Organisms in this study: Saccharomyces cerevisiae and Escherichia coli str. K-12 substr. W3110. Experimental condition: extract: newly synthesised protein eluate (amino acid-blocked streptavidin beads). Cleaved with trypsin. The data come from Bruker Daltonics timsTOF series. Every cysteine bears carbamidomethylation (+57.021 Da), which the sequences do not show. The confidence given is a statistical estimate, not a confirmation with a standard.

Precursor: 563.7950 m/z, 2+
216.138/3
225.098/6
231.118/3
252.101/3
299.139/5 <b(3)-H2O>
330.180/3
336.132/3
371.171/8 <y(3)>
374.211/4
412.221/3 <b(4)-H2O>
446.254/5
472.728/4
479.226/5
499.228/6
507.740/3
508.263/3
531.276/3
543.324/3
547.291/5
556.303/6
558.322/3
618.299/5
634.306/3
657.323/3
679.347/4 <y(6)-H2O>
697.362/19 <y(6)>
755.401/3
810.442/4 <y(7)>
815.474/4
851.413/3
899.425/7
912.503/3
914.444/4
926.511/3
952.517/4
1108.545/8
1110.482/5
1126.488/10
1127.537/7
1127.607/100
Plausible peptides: {"NTTIPTKHSQ": "80%", "something unlisted": "20%"}
Precursor neutral mass: 1125.575 Da